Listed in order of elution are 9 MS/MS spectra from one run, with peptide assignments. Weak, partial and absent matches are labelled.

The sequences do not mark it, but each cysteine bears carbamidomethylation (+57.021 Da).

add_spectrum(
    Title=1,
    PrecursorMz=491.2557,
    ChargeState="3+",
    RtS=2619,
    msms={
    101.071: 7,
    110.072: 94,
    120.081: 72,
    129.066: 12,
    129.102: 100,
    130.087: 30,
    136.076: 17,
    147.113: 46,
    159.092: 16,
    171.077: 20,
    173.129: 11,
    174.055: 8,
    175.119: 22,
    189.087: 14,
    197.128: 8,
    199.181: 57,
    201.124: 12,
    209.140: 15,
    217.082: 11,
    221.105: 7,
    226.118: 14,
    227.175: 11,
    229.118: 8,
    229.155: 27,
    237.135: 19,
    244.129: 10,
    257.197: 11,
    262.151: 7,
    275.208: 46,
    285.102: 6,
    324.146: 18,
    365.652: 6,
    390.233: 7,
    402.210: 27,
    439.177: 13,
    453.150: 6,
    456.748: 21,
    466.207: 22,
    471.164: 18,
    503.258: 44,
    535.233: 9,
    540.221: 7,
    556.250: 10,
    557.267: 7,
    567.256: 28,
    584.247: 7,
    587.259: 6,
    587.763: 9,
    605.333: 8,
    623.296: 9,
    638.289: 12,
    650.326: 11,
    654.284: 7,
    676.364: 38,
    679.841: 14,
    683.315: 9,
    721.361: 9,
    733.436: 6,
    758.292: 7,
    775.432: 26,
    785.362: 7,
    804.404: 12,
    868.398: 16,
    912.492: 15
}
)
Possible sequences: {"ILDW[Dioxidation]HVANTDKK": "probable"}
Mods: dioxidation on W4
Mass error: -1.0 ppm
From protein: Transaldolase (TALDO1, P37837)
Assigned peaks: y1-18 (129.10), H immonium (110.07), a2 (199.18), y1 (147.11), y2 (275.21), y6 (676.36), y1-17 (130.09), y7 (775.43), y8^2 (456.75), int. DW[Dioxidation]H (471.16), W immonium (159.09), y8 (912.49), y11^2 (679.84), b2 (227.18), y2-18 (257.20), y10^2 (623.30), int. LDW[Dioxidation]H (584.25), y9-17^2 (557.27), y3 (390.23)

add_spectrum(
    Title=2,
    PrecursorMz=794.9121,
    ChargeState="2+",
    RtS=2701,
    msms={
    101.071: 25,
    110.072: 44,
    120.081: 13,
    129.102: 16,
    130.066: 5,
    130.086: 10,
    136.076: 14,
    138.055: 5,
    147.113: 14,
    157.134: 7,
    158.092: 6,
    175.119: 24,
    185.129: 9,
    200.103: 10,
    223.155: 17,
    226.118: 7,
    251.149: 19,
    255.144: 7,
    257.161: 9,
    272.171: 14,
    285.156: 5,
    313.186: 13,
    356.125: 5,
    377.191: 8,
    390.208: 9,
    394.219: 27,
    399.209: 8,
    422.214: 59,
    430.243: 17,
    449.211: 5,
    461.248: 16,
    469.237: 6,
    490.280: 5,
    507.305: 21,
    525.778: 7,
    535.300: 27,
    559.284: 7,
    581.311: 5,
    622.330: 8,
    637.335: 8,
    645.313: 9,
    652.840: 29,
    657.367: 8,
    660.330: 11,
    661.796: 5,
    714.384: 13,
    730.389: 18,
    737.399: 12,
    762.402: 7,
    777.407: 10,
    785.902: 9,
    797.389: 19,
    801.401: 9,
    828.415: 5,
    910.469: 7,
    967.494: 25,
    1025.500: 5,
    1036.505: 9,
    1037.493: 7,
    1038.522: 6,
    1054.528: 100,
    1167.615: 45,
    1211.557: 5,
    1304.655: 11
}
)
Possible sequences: {"AGGVHISGLHTESAPR": "confident"}
Mods: none
Mass error: -1.3 ppm
From protein: Fatty acid synthase (FASN, P49327)
Specificity: one end was not made by the enzyme
Assigned peaks: y10 (1054.53), b5 (422.21), y11 (1167.62), H immonium (110.07), y12^2 (652.84), a5 (394.22), b6 (535.30), a2 (101.07), y9 (967.49), y1 (175.12), a6 (507.31), y7 (797.39), int. HI (251.15), int. HI-28 (223.16), y4 (430.24), y2 (272.17), y12 (1304.66), y6 (660.33), y10-18 (1036.51), a4 (257.16), precursor-18^2 (785.90), b7 (622.33), y8 (910.47), y5 (559.28), y10-17 (1037.49), y2-17 (255.14), a3 (158.09), b4 (285.16)

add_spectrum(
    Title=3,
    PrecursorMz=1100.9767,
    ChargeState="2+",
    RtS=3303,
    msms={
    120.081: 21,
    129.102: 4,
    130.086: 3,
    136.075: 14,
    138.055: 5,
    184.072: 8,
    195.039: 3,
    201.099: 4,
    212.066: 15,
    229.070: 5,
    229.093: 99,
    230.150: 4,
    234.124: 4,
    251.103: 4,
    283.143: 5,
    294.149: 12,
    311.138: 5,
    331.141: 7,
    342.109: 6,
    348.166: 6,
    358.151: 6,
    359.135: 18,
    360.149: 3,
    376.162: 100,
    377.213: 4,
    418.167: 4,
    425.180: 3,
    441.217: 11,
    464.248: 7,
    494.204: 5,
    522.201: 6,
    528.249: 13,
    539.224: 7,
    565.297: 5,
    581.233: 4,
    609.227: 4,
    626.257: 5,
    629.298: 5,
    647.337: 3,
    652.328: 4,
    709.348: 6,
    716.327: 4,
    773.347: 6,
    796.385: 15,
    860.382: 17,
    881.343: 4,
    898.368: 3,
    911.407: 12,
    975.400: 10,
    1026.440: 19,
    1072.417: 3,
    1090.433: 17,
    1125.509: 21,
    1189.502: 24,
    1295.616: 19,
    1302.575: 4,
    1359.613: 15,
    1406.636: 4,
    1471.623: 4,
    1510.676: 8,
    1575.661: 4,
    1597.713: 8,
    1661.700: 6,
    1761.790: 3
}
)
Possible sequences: {"NNFYSSQGIVDDSGSTSFM[Oxidation]K at M+1": "confident"}
Mods: oxidation on M19
From protein: Transmembrane protease serine 2 (TMPRSS2, O15393)
Assigned peaks: b3 (376.16), b2 (229.09), y11 (1189.50), F immonium (120.08), y11-64 (1125.51), y13-64 (1295.62), y10-64 (1026.44), b3-17 (359.14), y8 (860.38), y10 (1090.43), y13 (1359.61), b2-17 (212.07), y8-64 (796.39), Y immonium (136.08), y4 (528.25), y9-64 (911.41), y2 (294.15), y3 (441.22), y9 (975.40), y4-64 (464.25), b4 (539.22), y7-64 (709.35), y7 (773.35), b4-17 (522.20), b3-18 (358.15), a3 (348.17), y5-64 (565.30), int. FY-28 (283.14), int. FY (311.14), b5 (626.26), y5 (629.30), y6-64 (652.33), y1-18 (129.10), int. YS (251.10), y6 (716.33), y12 (1302.58), b5-17 (609.23), y2-64 (230.15), a2 (201.10), b8-17 (881.34), b8 (898.37), y1-17 (130.09), int. SSQG (360.15), y10-18 (1072.42), int. NFY (425.18)

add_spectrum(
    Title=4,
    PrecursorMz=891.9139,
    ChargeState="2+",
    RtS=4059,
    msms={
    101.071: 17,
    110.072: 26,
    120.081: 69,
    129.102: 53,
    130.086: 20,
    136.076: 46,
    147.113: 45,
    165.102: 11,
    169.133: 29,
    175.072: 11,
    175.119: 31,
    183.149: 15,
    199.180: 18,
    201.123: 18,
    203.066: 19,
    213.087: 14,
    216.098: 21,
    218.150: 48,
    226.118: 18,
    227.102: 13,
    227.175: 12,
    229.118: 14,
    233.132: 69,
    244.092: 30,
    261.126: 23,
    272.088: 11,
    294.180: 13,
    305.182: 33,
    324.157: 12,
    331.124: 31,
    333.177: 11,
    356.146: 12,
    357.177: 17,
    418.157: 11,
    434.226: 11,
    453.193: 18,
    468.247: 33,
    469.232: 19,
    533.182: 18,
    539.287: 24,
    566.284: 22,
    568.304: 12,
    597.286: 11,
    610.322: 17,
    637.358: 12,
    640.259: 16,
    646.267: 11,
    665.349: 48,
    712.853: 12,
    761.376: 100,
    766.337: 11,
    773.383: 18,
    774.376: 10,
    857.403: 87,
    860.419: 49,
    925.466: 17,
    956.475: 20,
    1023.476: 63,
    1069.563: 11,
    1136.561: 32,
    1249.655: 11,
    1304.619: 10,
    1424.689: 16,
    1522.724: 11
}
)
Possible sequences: {"DSSQDLLYSYAAYSAK at M+1": "confident"}
Mods: none
From protein: Inactive N-acetylated-alpha-linked acidic dipeptidase-like protein 2 (NAALADL2, Q58DX5)
Assigned peaks: y9 (1023.48), y1-18 (129.10), y8 (860.42), y2 (218.15), Y immonium (136.08), y1 (147.11), y3 (305.18), y4 (468.25), y10 (1136.56), int. SQD (331.12), y5 (539.29), y1-17 (130.09), b2 (203.07), y2-17 (201.12), b5 (533.18), y7 (773.38), Q immonium (101.07), int. QDL (357.18), y6 (610.32), b3-18 (272.09), a2 (175.07), y11 (1249.66), b6 (646.27), b4 (418.16)

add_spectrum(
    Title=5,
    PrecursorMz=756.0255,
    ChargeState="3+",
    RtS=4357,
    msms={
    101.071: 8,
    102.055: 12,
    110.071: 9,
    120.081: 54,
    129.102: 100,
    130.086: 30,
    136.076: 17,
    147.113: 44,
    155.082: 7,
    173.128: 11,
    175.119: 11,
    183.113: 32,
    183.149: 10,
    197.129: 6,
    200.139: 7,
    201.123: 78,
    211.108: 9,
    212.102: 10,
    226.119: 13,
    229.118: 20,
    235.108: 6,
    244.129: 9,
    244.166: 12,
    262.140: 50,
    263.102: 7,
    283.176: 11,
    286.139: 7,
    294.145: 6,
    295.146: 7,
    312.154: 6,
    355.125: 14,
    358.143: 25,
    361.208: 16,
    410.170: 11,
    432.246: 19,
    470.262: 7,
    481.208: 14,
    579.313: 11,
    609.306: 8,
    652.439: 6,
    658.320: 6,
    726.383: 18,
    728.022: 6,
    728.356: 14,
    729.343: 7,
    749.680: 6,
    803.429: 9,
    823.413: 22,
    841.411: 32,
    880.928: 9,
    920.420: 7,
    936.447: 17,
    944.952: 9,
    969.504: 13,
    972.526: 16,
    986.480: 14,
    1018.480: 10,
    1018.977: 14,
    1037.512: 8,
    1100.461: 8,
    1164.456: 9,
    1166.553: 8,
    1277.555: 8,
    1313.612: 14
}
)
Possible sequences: {"EVM[Oxidation]QDYRDELKDFFAVDK at M+2": "confident"}
Mods: oxidation on M3
From protein: Condensin-2 complex subunit D3 (NCAPD3, P42695)
Assigned peaks: y1-18 (129.10), a2 (201.12), F immonium (120.08), y2 (262.14), y1 (147.11), y7 (841.41), y1-17 (130.09), b3-18 (358.14), y13^2 (823.41), b2 (229.12), y4 (432.25), y6 (726.38), Y immonium (136.08), y15-17^2 (936.45), y3 (361.21), y16^2 isotope (1018.98), int. DFFA (481.21), y16-64^2 (986.48), y8 (969.50), a1 (102.06), int. DFF (410.17), y5 (579.31), y16^2 (1018.48), b9-18 (1164.46), b2-18 (211.11), y15^2 (944.95), y2-18 (244.13), y14^2 (880.93), Q immonium (101.07), b10-18 (1277.56), int. FF (295.15), int. AVD (286.14), int. DF (263.10), b3-64 (312.15), precursor-17^3 (749.68), int. DF-28 (235.11)

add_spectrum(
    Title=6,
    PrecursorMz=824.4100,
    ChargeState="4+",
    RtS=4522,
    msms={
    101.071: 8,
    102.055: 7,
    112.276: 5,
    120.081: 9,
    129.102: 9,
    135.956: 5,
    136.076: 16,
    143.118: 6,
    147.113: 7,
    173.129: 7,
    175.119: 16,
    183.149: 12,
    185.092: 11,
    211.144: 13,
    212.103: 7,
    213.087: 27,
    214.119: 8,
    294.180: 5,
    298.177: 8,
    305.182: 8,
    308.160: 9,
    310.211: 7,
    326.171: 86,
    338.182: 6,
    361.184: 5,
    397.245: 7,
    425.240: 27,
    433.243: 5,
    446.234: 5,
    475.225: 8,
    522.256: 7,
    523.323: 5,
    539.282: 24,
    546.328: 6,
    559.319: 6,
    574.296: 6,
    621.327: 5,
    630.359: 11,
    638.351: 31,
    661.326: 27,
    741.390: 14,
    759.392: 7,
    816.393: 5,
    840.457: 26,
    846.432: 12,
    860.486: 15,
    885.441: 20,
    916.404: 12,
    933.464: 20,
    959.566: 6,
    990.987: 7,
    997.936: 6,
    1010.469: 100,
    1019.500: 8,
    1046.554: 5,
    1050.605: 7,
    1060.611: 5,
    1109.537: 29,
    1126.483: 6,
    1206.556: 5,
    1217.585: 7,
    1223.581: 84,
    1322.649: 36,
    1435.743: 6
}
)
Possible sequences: {"EYQPHVIVSTTGPNPFTTLTDRELEEYR at M+2": "possible"}
Assigned peaks: y15-18^2 (933.46), y14^2 (885.44), Y immonium (136.08), y1 (175.12), F immonium (120.08), Q immonium (101.07), y17^2 (1019.50), a1 (102.06), y16^2 (990.99), y2 (338.18)

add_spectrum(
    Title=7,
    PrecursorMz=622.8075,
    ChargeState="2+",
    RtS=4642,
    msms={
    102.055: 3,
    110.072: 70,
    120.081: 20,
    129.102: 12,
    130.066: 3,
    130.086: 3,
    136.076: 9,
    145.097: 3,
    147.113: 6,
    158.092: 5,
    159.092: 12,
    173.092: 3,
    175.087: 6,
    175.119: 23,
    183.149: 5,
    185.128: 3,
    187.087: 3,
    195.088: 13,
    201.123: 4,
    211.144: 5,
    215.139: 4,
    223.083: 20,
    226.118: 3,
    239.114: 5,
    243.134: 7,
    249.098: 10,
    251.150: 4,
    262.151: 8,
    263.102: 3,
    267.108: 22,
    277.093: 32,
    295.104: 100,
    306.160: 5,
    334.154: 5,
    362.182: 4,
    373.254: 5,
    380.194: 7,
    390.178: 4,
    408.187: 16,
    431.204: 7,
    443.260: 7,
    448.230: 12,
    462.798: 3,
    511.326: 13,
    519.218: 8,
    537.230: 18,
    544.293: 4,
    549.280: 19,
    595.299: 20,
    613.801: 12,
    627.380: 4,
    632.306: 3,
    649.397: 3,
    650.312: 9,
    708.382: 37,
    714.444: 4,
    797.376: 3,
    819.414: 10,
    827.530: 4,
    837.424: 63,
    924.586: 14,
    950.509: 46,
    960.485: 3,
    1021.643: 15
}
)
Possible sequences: {"[Formyl]-EHLELFWSR": "probable"}
Mods: formylation on the N-terminus
Mass error: +1.5 ppm
Assigned peaks: b2 (295.10), H immonium (110.07), y6 (837.42), y7 (950.51), y5 (708.38), b2-18 (277.09), y1 (175.12), a2 (267.11), F immonium (120.08), y4 (595.30), b4 (537.23), b3 (408.19), precursor-18^2 (613.80), W immonium (159.09), y3 (448.23), y6-18 (819.41), b5 (650.31), b4-18 (519.22), y2 (262.15), int. LE (243.13), a3 (380.19), y3-17 (431.20), int. FW-28 (306.16), y1-17 (158.09), int. FW (334.15), int. LE-28 (215.14), b3-18 (390.18), y8^2 (544.29), int. HL (251.15), E immonium (102.06), b5-18 (632.31), b6 (797.38)

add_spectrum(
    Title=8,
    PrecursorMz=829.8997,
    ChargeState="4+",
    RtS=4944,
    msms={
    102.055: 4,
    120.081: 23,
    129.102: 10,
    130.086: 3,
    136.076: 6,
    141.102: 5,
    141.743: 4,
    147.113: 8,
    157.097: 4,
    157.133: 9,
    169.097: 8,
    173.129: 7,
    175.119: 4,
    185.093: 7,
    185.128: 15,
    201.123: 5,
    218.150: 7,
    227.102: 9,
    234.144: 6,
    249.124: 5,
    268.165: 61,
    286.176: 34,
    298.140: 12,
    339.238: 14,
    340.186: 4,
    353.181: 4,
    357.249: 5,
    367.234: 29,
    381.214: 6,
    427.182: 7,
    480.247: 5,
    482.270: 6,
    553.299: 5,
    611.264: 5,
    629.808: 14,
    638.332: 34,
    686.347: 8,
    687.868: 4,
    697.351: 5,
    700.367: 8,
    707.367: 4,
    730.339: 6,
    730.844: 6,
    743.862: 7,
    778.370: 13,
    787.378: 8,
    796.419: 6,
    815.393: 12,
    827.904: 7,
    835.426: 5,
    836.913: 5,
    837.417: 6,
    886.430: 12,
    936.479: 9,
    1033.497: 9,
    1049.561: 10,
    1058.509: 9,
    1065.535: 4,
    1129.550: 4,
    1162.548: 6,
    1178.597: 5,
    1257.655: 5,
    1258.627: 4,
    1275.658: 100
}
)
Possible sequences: {"KPLSTHSTEYNLDSVPSPAEEFADFATFSK at M+1": "confident"}
Mods: none
From protein: Aftiphilin (AFTPH, Q6ULP2)
Assigned peaks: F immonium (120.08), b11^2 (629.81), b3 (339.24), b14-18^2 (778.37), y8 (886.43), int. PAE (298.14), y7 (815.39), y1-18 (129.10), y9 (1033.50), b14^2 (787.38), y1 (147.11), b12^2 (686.35), y6 (700.37), int. PAEE (427.18), b15-18^2 (827.90), b13^2 (743.86), y13^2 isotope (730.84), y13^2 (730.34), y2 (234.14), b15^2 isotope (837.42), y3 (381.21), y10 (1162.55), Y immonium (136.08), b15^2 (836.91), int. PSPAEE (611.26), y5 (553.30), b8-17 (835.43), int. PSPA (353.18), E immonium (102.06), y1-17 (130.09)

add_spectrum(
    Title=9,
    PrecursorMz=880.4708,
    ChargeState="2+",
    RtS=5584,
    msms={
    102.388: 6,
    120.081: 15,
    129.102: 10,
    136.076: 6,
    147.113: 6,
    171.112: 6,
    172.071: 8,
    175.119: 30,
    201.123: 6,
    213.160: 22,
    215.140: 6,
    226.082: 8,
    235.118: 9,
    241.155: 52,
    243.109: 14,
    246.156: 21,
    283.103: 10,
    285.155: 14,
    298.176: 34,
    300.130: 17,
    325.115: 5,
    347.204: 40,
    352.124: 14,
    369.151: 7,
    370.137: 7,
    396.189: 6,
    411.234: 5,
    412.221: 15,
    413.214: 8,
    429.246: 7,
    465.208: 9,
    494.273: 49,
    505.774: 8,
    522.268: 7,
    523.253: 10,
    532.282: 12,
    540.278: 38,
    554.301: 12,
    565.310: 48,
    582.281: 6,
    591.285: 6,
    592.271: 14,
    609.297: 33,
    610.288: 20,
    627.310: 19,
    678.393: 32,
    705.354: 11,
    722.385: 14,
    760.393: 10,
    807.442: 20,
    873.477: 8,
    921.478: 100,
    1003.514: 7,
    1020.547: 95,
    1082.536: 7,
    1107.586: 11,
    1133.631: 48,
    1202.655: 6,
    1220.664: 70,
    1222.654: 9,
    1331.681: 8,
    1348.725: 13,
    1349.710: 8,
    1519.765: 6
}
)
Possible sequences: {"[Formyl]-VIGNQSLVNELAFTAR": "likely"}
Assigned peaks: y8 (921.48), y9 (1020.55), y11 (1220.66), b2 (241.16), y4 (494.27), y10 (1133.63), y5 (565.31), y3 (347.20), b5 (540.28), b3 (298.18), b6-18 (609.30), y6 (678.39), y1 (175.12), a2 (213.16), y2 (246.16), b6-17 (610.29), y7 (807.44), b6 (627.31), int. GNQ (300.13), b4 (412.22), F immonium (120.08), b7-18 (722.39), int. IGN (285.16), int. NQ (243.11), y12 (1348.73), y14^2 (760.39), b5-17 (523.25), int. IGNQ (413.21), int. GN (172.07), b5-18 (522.27), y9-17 (1003.51), y11-18 (1202.66), int. SL (201.12), int. IG (171.11)

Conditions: Sample from Homo sapiens. Sample conditions: strain: VCaP; material: prostate cancer cell line. Digestion: trypsin. These are HCD spectra acquired on Q Exactive Plus.